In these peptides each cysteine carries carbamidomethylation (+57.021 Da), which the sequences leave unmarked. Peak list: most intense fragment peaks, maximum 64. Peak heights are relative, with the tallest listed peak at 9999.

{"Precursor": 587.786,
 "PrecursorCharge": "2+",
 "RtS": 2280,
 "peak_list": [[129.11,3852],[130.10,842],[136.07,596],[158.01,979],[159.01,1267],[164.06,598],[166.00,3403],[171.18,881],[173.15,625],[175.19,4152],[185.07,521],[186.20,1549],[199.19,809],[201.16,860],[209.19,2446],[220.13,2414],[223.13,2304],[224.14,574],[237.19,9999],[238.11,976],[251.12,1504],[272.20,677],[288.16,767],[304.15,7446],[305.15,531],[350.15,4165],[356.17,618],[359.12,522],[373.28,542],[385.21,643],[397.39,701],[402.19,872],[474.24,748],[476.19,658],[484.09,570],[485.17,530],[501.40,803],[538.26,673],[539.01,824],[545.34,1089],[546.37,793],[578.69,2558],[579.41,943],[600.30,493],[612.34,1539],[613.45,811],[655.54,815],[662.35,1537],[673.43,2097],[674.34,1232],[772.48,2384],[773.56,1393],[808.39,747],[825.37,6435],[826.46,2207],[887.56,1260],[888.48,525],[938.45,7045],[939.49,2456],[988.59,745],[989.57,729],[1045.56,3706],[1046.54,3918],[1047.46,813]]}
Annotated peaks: 175.19: y1 | 304.15: y2 | 476.19: y4 | 662.35: y5 | 825.37: y6 | 938.45: y7 | 538.26: y8^2+ | 237.19: b2 | 350.15: b3 | 158.01: y1-NH3 | 402.19: y3-NH3 | 808.39: y6-NH3 | 220.13: b2-NH3 | 209.19: a2 | 578.69: precursor-H2O^2+ | 136.07: immonium Y | 159.01: immonium W | 826.46: y6 isotope | 939.49: y7 isotope
Best candidate: VHIYWGDER
Probability: 99%
Other candidates: none in contention
Calculated mass: 1173.5567 Da
Explained intensity: 53%
Bonds covered: 7 of 8
Source protein: 6-phosphogluconolactonase (pgl, A0QWX6)
Species: Mycolicibacterium smegmatis

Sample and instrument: The sample comes from Mycolicibacterium smegmatis. The proteins underwent trypsin digestion. Run on Orbitrap Fusion. Fragments were measured at unit resolution, so match them within 0.5 m/z.